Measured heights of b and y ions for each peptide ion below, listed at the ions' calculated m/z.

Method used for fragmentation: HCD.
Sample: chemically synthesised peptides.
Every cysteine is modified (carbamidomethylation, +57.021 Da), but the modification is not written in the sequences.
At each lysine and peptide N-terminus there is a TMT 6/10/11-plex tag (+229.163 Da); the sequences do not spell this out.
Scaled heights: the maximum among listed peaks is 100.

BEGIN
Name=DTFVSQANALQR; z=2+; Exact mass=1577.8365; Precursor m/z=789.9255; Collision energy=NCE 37
175.119 73 = y1
303.178 12 = y2
345.197 68 = b1
416.262 9 = y3
446.245 46 = b2
487.299 13 = y4
593.313 100 = b3
601.342 12 = y5
672.379 20 = y6
692.382 91 = b4
779.414 43 = b5
800.437 14 = y7
887.469 70 = y8
907.472 39 = b6
978.509 30 = b7
986.538 41 = y9
1092.552 31 = b8
1133.606 35 = y10
1163.589 29 = b9
1234.654 91 = y11
1276.673 13 = b10
END

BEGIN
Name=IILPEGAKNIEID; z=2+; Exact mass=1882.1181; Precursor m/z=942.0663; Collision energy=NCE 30
343.254 65 = b1
456.338 71 = b2
569.422 100 = b3
640.921 12 = b8²⁺
657.859 6 = y10²⁺
697.942 24 = b9²⁺
754.484 29 = b10²⁺
795.518 12 = b5
819.006 82 = b11²⁺
875.548 65 = b12²⁺
960.556 6 = y6
1088.615 12 = y8
1314.710 71 = y10
1427.794 18 = y11
1540.878 12 = y12
END

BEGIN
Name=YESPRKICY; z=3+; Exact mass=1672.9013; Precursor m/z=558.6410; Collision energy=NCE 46
182.081 10 = y1
342.112 18 = y2
393.234 44 = b1
431.735 11 = b5²⁺
522.276 100 = b2
533.307 9 = y6²⁺
576.823 12 = y7²⁺
609.308 63 = b3
641.345 13 = y8²⁺
706.361 9 = b4
812.454 12 = y4
862.462 37 = b5
END